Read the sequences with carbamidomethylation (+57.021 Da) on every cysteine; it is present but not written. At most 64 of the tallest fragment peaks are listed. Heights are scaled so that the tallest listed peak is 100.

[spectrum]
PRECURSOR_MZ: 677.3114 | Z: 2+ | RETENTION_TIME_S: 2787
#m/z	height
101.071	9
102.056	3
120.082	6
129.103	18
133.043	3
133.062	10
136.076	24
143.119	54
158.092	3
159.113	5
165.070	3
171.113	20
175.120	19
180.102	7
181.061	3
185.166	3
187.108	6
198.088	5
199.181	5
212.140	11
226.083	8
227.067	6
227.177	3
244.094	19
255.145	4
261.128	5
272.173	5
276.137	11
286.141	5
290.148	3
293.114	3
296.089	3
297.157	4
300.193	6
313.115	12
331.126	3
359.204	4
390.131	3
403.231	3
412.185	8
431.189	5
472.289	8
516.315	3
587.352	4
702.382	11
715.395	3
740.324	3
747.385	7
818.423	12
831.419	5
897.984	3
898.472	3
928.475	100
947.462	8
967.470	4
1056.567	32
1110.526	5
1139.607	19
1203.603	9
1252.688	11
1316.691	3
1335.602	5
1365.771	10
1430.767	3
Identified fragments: 175.12 (y(1) +R), 290.15 (y(2) +D), 403.23 (y(3) +L), 516.32 (y(4) +I), 587.35 (y(5) +A), 747.39 (y(6) +C), 818.42 (y(7) +A), 947.46 (y(8) +E), 1110.53 (y(9) +Y), 244.09 (b(2) +QD), 158.09 (y(1)-NH3), 226.08 (b(2)-H2O), 227.07 (b(2)-NH3), 390.13 (b(3)-NH3), 101.07 (a(1)), 102.06 (immonium E), 133.04 (immonium C(cam)), 136.08 (immonium Y)
Sequence: QDYEACAILDR
Estimated probability: 0.99
PTMs: only the fixed ones
Molecular formula: C56H88N16O21S
Precursor error: +3.8 ppm
Backbone bonds with an ion: 9 of 10
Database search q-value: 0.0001
Measured neutral mass: 1352.608 Da

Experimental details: Peptides were generated by digestion with trypsin. Recorded on Q Exactive.